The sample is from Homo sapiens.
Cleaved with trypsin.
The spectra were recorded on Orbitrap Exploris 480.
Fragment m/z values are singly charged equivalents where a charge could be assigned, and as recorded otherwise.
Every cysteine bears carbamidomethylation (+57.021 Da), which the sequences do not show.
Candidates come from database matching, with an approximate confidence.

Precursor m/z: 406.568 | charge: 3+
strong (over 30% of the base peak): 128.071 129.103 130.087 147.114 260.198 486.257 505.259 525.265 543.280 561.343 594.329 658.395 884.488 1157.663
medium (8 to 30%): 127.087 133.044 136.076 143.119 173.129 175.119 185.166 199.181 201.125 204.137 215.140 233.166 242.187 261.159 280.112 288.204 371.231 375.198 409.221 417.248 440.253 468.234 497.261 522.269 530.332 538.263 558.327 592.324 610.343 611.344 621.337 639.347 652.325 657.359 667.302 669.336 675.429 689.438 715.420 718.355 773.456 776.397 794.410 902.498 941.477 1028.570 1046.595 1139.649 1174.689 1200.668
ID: KLEDGPK(carb)FLK
Estimated probability: 90%
Next best: n/a
Modified residues: carbamylation on K7
Chemical formula: C56H92N14O16
Theoretical neutral mass: 1216.6816 Da
Bonds covered: 7 of 9
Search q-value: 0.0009
Precursor neutral mass: 1216.682 Da
Stretches of unproven order: K1-L2, P6-K7
Matched peaks: 129.103: y1-H2O, 130.087: y1-NH3, 147.114: y1, 204.137: y3²⁺, 242.187: b2, 260.198: y2, 371.231: b3, 486.257: b4, 525.265: b5-H2O, 543.280: b5, 561.343: y4-NH3, 658.395: y5-NH3, 715.420: y6-NH3, 794.410: b7-NH3, 941.477: b8-NH3